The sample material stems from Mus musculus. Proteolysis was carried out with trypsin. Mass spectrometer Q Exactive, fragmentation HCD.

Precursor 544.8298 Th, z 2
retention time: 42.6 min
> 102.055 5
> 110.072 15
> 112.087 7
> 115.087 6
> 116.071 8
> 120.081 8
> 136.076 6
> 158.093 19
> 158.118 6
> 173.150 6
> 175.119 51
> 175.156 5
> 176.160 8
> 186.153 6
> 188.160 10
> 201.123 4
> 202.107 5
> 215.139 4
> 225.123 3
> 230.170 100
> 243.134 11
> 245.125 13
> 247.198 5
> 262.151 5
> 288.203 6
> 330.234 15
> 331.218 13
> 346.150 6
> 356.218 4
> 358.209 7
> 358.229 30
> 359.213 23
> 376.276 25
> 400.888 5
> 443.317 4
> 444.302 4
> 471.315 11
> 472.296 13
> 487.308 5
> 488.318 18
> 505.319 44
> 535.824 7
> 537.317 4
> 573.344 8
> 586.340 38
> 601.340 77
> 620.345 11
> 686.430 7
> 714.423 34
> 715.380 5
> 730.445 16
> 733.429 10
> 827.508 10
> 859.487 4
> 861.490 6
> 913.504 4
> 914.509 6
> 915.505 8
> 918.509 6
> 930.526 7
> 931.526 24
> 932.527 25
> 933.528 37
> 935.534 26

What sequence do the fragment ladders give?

The precursor at m/z 544.8298, charge 2+, has a neutral mass of 1087.645 Da.

y ladder as read from the C-terminus, with water plus a proton (19.018) as the base:
y1 175.119: +156.101 = R
y2 262.151: +87.032 = S
y4 488.318: +226.167 = tentatively L/I + L/I
y6 730.445: +242.127 = maybe E + L/I; order not shown
From the final y ion to the whole peptide (MH+): 358.21 = E with the terminal +229.16

The b ions, taken from the N-terminus, build up from a proton (1.007):
b1 359.213: +358.206 = E with the terminal +229.16
b2 472.296: +113.083 = L/I
b3 601.340: +129.044 = E
b4 714.423: +113.083 = L/I
b5 827.508: +113.085 = L/I
From the last b ion up to MH+ less water: 243.13 = maybe R + S; order not shown

Answer: the peptide is [+229.1629]-ELEILSR, with calculated mass 1087.644 Da. The steps do not tell L from I, so the letters chosen there are not shown by the ladders.

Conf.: 95%
What each peak is: 175.119 (y_1), 262.151 (y_2), 488.318 (y_4), 730.445 (y_6), 359.213 (b_1), 472.296 (b_2), 601.340 (b_3), 714.423 (b_4), 827.508 (b_5), 158.093 (y_1-NH3), 245.125 (y_2-NH3), 358.209 (y_3-NH3), 331.218 (a_1), 444.302 (a_2), 573.344 (a_3), 686.430 (a_4), 535.824 (precursor-H2O 2+), 356.218 (int(LEI)), 102.055 (Imm-E), 112.087 (Imm-R-NH3), 230.170 (intact tag)